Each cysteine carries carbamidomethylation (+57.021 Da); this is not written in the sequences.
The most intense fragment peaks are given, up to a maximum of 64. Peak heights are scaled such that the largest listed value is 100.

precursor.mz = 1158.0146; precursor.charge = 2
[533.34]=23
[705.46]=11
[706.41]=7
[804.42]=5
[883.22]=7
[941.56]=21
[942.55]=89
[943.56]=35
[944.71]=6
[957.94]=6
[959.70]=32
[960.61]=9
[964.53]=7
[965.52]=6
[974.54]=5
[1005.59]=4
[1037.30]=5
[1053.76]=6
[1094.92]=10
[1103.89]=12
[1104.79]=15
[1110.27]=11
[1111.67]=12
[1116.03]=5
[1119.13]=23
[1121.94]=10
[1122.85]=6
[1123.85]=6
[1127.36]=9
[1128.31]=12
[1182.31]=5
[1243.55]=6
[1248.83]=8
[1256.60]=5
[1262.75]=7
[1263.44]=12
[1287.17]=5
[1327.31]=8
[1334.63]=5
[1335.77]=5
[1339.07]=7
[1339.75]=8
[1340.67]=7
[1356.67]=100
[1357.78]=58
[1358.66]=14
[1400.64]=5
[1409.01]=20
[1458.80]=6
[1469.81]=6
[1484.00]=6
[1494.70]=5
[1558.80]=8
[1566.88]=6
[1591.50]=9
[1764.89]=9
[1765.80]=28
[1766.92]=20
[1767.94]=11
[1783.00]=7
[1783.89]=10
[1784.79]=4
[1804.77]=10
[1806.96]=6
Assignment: QRPEVFSDNMFCVGDETQR
Reliability: 90%
Mods: only the fixed ones; Error: +1.7 ppm; Cleavages seen: 8 of 18; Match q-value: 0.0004; Source protein: Complement C1r subcomponent-like protein (C1RL, Q9NZP8); Position in protein: 410-428; Observed mass: 2314.015 Da; Stretches of unproven order: Q1-E4, V5-F6, S7-D8, N9-M10, G14-D15, E16-R19
Peak assignments:
533.34	y4
705.46	y6
804.42	y7
941.56	b8-H2O
942.55	b8-NH3
943.56	b8-NH3 13C
959.70	b8
960.61	b8 13C
964.53	y8
965.52	y8 13C
1111.67	y9
1334.63	b11-NH3
1339.75	y11-NH3
1340.67	y11-NH3 13C
1356.67	y11
1357.78	y11 13C
1494.70	b12-NH3
1558.80	y13
1764.89	b15-H2O
1765.80	b15-NH3
1766.92	b15-NH3 13C
1783.00	b15
1804.77	y15

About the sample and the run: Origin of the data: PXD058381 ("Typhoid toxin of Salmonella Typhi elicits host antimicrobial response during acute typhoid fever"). This one is from Homo sapiens. For digestion, trypsin was used. Instrument used: LTQ Orbitrap Elite. Fragmentation used: CID. Fragments were measured at unit resolution, so match them within 0.5 m/z.